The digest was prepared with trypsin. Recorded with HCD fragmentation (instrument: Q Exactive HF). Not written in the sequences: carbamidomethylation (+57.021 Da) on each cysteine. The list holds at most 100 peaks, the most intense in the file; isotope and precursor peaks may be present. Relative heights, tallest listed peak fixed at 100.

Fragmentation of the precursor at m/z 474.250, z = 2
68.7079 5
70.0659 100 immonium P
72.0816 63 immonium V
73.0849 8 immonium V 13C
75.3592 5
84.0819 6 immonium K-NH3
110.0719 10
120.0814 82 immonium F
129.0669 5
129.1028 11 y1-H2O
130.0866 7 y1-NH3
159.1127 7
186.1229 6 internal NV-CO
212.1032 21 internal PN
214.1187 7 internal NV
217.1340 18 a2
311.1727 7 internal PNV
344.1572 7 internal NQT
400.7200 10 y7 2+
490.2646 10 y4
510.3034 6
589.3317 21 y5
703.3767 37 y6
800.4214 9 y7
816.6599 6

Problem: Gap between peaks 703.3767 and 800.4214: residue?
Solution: It works out to 97.0447, which fits proline (P) (residue mass 97.0528).

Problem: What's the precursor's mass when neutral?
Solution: The expression (m/z − 1.00728) × 2 evaluates to 946.485 Da.

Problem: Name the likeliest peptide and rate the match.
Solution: {"FPNVNQTK": 0.98}

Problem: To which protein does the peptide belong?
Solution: Cytochrome c oxidase subunit 12, mitochondrial (SMACR_06731, A0A8S8ZR69), residues 42 to 49.

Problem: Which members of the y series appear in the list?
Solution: y4, y5, y6 and y7.

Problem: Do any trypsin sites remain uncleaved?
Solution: There are none.

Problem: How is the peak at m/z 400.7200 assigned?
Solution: Identity of m/z 400.7200: y7 2+ - the last 7 residues (PNVNQTK), charge 2+.